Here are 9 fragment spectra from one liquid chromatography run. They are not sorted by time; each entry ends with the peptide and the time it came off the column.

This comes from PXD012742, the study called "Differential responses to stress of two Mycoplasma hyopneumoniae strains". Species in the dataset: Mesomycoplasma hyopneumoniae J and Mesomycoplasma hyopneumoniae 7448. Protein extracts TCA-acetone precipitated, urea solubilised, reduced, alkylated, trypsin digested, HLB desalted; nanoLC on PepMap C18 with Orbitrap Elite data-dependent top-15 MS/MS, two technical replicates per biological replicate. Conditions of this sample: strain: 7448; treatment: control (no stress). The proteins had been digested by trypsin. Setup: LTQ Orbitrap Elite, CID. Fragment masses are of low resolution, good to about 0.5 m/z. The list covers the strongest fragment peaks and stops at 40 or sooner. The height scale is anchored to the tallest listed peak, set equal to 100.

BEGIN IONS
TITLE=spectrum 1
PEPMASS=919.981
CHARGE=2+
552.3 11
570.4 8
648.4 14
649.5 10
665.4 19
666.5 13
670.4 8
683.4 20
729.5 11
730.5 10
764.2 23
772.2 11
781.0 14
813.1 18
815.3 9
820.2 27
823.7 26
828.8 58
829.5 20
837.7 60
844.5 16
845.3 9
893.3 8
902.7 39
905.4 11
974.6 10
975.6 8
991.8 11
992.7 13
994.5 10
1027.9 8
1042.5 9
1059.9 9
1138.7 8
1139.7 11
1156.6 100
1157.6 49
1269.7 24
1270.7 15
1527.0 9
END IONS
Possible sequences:
  TLNQLLPNQFNKDFF - 99%
Ions assigned: 1156.6 (y9), 837.7 (b14^2), 1157.6 (y9 iso1), 1269.7 (y10), 764.2 (b13^2), 683.4 (b6), 665.4 (b6-18), 813.1 (y13^2), 1270.7 (y10 iso1), 1139.7 (y9-17), 552.3 (b5-18), 1527.0 (b13), 1042.5 (y8-17), 570.4 (b5), 670.4 (y5), 1138.7 (y9-18)
RT: 49.9 min

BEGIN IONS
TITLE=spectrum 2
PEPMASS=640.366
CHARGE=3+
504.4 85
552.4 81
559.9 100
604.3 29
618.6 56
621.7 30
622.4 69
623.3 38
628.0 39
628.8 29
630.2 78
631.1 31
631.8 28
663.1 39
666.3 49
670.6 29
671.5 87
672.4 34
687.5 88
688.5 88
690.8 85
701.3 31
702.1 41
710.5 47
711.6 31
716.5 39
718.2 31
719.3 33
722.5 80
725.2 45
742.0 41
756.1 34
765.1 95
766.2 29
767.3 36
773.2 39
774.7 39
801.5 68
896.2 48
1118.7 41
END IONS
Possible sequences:
  KFDPSILPDYIIELKK - 99%
Ions assigned: 559.9 (y9^2), 765.1 (y13^2), 801.5 (b7), 896.2 (y15^2), 1118.7 (y9), 702.1 (b12^2), 716.5 (y12^2), 670.6 (b6-18)
RT: 42.3 min

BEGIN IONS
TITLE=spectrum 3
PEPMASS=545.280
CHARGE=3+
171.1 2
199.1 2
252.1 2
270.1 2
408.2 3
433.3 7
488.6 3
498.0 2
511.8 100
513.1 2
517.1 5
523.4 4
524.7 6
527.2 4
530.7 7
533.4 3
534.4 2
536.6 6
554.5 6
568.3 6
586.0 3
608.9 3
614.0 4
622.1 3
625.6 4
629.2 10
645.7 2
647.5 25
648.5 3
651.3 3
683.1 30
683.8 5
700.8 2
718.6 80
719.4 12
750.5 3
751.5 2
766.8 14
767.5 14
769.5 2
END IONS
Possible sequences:
  TPAAWLEVDKDNFK - 99%
Ions assigned: 511.8 (y13^3), 718.6 (y12^2), 683.1 (y11^2), 647.5 (y10^2), 766.8 (y13^2 or y6), 433.3 (y7^2), 554.5 (y9^2), 527.2 (b5), 614.0 (b11^2), 523.4 (y4), 651.3 (y5), 408.2 (y3), 270.1 (b3), 498.0 (y8^2), 769.5 (b7), 199.1 (b2), 171.1 (a2)
RT: 28.9 min

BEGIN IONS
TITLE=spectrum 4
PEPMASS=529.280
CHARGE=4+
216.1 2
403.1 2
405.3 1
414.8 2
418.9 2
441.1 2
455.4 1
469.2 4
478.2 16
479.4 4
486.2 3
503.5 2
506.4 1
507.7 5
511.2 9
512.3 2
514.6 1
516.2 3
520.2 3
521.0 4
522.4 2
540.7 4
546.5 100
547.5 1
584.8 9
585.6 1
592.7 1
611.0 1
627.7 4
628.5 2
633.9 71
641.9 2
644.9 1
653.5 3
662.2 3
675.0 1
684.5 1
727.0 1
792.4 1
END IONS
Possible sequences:
  SKFDIRNPLSFFMKNNR - 99%
Ions assigned: 546.5 (y13^3), 633.9 (y15^3), 478.2 (b4), 584.8 (y14^3), 479.4 (b4 iso1), 653.5 (b11^2), 662.2 (y5), 403.1 (y3)
RT: 38.8 min

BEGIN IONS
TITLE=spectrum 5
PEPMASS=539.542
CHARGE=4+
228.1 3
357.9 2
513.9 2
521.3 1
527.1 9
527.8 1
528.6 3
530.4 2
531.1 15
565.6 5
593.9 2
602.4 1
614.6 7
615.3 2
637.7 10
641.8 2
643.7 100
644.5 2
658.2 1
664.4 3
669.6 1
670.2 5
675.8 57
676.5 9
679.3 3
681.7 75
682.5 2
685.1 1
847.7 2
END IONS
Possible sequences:
  INSFDTYKETIEALNIRK - 99%
Ions assigned: 643.7 (y5 or y16^3), 681.7 (y17^3), 637.7 (y16-18^3), 527.1 (y13^3), 614.6 (y15^3), 565.6 (y14^3), 228.1 (b2), 530.4 (y4)
RT: 35.1 min

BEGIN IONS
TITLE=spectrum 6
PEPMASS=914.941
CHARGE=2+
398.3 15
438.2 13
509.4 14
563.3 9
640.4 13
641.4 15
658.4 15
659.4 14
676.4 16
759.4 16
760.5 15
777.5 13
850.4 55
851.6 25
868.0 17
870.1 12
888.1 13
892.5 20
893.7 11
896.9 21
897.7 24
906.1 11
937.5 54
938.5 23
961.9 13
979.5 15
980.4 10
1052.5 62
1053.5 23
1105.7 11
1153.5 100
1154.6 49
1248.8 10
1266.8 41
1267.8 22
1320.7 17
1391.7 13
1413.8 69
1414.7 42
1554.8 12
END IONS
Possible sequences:
  NSTIFLTDSPDEAYQK - 99%
Ions assigned: 1153.5 (y10), 1413.8 (y12), 1052.5 (y9), 850.4 (y7), 937.5 (y8), 1154.6 (y10 iso1), 1414.7 (y12 iso1), 1266.8 (y11), 938.5 (y8 iso1), 1053.5 (y9 iso1), 1267.8 (y11 iso1), 892.5 (b8), 1320.7 (b12), 676.4 (b6), 759.4 (b7-18), 398.3 (b4-18), 979.5 (b9), 658.4 (b6-18), 509.4 (y4), 438.2 (y3), 777.5 (b7), 1391.7 (b13), 1554.8 (b14), 906.1 (precursor-18^2), 980.4 (b9 iso1), 563.3 (b5)
RT: 28.1 min

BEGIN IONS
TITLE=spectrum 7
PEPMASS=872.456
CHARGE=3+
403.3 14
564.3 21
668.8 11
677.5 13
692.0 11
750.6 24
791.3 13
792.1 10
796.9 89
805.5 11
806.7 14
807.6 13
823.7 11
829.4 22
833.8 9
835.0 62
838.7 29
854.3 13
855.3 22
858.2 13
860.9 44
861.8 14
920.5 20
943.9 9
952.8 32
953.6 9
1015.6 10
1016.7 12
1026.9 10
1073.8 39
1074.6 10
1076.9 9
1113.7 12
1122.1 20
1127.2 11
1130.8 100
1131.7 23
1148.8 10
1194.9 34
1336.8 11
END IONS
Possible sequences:
  INKNNQYQIYSTDIDKIFAQAK - 99%
Ions assigned: 1130.8 (y19^2), 796.9 (y20^3), 835.0 (y21^3), 1073.8 (y18^2), 1194.9 (y20^2), 952.8 (y16^2), 750.6 (y13^2), 564.3 (y5), 920.5 (y8), 403.3 (y7^2), 677.5 (y6), 1016.7 (y17^2), 668.8 (y12^2), 1336.8 (y12), 805.5 (y7), 1026.9 (b17^2), 1015.6 (y9-18), 1148.8 (y10)
RT: 37.6 min

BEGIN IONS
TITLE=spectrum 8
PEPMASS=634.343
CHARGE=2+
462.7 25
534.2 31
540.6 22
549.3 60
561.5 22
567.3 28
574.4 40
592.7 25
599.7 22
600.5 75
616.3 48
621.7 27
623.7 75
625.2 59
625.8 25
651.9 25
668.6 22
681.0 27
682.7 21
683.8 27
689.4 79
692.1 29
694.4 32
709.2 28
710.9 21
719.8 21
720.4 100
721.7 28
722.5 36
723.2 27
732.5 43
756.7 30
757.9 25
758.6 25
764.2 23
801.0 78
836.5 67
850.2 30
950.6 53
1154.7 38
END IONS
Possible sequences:
  IGFNFDNLVTK - 99%
Ions assigned: 689.4 (y6), 836.5 (y7), 549.3 (y9^2), 625.2 (precursor-18^2), 950.6 (y8), 574.4 (y5), 1154.7 (y10), 694.4 (b6)
RT: 39.7 min

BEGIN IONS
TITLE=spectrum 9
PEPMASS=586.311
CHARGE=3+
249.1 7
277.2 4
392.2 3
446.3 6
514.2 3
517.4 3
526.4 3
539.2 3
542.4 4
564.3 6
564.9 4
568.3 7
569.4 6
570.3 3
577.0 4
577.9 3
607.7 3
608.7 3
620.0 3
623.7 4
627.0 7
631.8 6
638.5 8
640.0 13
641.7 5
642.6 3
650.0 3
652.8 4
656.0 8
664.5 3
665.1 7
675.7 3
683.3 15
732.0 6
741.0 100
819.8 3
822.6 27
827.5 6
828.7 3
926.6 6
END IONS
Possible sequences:
  IYDLDELSKYASLAR - 99%
Ions assigned: 741.0 (y13^2), 822.6 (y14^2), 683.3 (y12^2), 656.0 (b11^2), 249.1 (a2), 627.0 (y11^2), 446.3 (y4), 277.2 (b2), 517.4 (y5), 392.2 (b3), 539.2 (b9^2)
RT: 42.5 min